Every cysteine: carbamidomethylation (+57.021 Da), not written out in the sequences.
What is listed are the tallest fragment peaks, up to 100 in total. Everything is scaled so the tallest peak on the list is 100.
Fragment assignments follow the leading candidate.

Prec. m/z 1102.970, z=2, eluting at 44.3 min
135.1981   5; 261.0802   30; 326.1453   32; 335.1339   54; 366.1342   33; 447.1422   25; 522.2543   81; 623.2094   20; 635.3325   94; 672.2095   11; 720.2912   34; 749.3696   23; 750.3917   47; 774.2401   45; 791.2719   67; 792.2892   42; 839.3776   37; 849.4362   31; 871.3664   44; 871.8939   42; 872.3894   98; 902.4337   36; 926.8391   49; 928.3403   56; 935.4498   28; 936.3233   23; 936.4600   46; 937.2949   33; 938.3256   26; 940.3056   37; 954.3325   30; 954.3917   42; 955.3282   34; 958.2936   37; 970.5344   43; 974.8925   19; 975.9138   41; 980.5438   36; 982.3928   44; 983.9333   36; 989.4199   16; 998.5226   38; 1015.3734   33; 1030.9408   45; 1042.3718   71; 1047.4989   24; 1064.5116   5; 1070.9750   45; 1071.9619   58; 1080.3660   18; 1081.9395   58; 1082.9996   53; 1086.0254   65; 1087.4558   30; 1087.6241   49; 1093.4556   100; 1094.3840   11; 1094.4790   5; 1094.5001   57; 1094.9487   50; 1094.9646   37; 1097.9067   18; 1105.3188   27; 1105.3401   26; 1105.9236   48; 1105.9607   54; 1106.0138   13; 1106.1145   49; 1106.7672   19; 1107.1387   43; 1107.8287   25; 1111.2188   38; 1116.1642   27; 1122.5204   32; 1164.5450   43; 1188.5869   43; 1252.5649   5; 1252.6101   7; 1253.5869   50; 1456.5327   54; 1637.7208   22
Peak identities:
  522.2543 y4
  635.3325 y5 +L
  749.3696 y6 +N
  935.4498 y7 +W
  1164.5450 y9 +TQ
  791.2719 b7
  954.3325 b8 +Y
  1456.5327 b12
  447.1422 b4-NH3
  774.2401 b7-NH3
  936.3233 b8-H2O
  955.3282 b8 isotope
Potential peptides:
#1 GYNEPDDYSTQWNLVM(ox)EK, probability 0.90
Modified residues: oxidation on M16
Bond coverage: 7 of 17
Residues whose order the peaks leave open: G1-D7, T10-Q11, V15-K18

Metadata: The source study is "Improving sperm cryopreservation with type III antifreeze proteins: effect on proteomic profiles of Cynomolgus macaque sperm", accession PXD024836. The study asks how antifreeze protein III (AFP III) protects cynomolgus macaque sperm during cryopreservation. Sperm proteomes of three groups were compared: fresh sperm, sperm frozen-thawed without AFP III, and sperm frozen-thawed with 0.1 µg/ml AFP III. Sample conditions: organism: Macaca fascicularis; material: sperm. Proteins were proteolysed with trypsin. Spectrometer: timsTOF Pro.